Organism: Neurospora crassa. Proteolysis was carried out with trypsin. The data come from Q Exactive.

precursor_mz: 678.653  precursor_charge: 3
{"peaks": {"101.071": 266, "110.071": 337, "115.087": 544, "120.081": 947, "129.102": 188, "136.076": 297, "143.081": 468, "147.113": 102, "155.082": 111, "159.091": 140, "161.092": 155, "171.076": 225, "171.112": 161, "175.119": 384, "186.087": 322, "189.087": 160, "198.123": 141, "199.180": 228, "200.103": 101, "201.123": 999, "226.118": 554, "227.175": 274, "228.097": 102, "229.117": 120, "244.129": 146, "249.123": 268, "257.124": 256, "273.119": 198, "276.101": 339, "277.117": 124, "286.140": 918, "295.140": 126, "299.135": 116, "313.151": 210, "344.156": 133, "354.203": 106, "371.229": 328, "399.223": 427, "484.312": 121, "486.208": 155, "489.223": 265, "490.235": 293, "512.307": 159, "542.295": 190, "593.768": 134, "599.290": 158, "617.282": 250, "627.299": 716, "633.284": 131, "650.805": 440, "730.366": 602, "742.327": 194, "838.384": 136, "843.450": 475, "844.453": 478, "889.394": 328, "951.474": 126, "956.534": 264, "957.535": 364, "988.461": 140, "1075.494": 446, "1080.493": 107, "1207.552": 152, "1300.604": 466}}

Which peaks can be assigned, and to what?
175.119  y1 +R
490.235  y3 +WE
627.299  y4 +H
742.327  y5 +D
889.394  y6 +F
988.461  y7 +V
1075.494  y8 +S
1300.604  y10 +PQ
650.805  y10²⁺
143.081  b2 +AA
244.129  b3 +T
593.768  y9-NH3²⁺
226.118  b3-H2O
313.151  b4-H2O
115.087  a2
257.124  int GQA
273.119  int SGQ
344.156  int SGQA
101.071  Q immonium
110.071  H immonium
120.081  F immonium
159.091  W immonium

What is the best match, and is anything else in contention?
AATSGQAFPQSVFDHWER
Confidence in the match: 99%